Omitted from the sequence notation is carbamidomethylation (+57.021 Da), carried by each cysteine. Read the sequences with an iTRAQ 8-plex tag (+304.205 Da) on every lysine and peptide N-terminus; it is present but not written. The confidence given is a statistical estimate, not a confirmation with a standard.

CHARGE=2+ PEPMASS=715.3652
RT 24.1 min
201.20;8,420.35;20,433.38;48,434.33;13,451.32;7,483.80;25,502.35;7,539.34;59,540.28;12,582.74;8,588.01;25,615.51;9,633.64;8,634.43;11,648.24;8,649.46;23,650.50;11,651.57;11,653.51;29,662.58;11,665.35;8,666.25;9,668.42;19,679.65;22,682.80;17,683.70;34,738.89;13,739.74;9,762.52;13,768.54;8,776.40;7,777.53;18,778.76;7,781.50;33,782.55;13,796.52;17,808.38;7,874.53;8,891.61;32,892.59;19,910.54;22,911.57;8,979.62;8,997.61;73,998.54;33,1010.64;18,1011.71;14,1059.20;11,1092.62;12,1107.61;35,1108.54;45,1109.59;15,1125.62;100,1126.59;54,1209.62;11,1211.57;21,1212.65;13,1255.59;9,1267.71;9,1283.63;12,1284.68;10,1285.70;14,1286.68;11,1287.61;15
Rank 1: QSELESNYR, near certain
Mods: only the fixed ones | Chemical formula: C53[13C]7H96N17[15N]O22 | Theoretical neutral mass: 1428.7152 Da | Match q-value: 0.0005 | Measured neutral mass: 1428.716 Da
Ion assignments: [(539.34, "y4+"), (668.42, "y5+"), (781.50, "y6+"), (910.54, "y7+"), (997.61, "y8+"), (433.38, "b1+"), (649.46, "b3+"), (762.52, "b4+"), (891.61, "b5+"), (1092.62, "b7+"), (1255.59, "b8+"), (979.62, "y8-H2O+"), (502.35, "b2-H2O+"), (874.53, "b5-NH3+"), (540.28, "y4+ M+1"), (650.50, "b3+ M+1"), (782.55, "y6+ M+1"), (892.59, "b5+ M+1"), (911.57, "y7+ M+1"), (998.54, "y8+ M+1")]

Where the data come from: Taxon: Rattus rattus. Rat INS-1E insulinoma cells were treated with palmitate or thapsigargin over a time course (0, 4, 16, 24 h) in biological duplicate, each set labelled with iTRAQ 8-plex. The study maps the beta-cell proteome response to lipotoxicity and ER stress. Experimental condition: material: INS-1E insulinoma cells; strain: INS-1E. The digesting enzyme was trypsin. Setup: LTQ Orbitrap Velos, CID. Fragment masses are of low resolution, good to about 0.5 m/z.